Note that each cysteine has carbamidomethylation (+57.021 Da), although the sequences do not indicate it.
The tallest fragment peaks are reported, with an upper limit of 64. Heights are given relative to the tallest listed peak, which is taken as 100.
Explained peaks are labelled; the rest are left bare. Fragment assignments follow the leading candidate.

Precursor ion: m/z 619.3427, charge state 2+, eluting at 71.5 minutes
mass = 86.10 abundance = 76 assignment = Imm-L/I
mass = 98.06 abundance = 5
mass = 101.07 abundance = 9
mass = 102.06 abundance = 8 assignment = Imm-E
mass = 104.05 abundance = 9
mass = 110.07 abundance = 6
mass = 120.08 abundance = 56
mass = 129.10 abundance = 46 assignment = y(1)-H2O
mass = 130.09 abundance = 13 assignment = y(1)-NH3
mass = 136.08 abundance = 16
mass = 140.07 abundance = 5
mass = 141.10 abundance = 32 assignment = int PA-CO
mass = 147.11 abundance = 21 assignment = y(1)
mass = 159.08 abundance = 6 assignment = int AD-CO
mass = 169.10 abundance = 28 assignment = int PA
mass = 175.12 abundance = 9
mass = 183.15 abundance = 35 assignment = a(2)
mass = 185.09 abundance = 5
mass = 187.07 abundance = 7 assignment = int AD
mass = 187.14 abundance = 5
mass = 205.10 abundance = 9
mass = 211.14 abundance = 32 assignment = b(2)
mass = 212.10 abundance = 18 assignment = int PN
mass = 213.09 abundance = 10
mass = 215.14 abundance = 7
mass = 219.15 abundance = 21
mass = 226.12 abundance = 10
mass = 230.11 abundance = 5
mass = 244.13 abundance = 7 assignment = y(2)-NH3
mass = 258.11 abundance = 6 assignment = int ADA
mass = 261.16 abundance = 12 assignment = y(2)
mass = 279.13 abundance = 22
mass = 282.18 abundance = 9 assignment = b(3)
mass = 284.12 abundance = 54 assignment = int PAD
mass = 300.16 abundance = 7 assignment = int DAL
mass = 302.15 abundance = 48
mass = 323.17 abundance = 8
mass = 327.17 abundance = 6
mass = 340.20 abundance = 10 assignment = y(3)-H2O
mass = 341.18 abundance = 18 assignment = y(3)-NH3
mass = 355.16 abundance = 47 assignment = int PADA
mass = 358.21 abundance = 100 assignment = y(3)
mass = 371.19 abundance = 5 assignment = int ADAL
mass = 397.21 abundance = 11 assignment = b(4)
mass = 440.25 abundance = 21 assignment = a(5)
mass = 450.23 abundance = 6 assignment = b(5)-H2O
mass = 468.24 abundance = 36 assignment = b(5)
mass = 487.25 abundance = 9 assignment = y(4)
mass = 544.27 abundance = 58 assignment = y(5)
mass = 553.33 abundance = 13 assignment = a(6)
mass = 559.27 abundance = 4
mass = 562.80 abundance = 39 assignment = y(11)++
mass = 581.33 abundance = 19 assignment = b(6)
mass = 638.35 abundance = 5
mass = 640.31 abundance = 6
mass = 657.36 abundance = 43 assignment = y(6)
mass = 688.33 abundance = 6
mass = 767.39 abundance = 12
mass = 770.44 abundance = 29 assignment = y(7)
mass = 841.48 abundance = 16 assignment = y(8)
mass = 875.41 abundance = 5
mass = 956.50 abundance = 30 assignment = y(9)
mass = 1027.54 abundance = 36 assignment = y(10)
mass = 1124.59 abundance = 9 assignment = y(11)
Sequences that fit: {"LPADALLGEPNK": 0.99}
Modified residues: none
Theoretical neutral mass: 1236.6714 Da
Precursor error: -0.4 ppm
Species: Dicentrarchus labrax
Measured neutral mass: 1236.671 Da
Residues whose order the peaks leave open: none

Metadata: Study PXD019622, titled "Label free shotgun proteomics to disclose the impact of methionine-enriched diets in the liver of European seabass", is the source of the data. Sample origin: Dicentrarchus labrax. Sample conditions: material: liver; time: 85 days of feeding. Proteolysis was carried out with trypsin. Acquisition instrument: Q Exactive.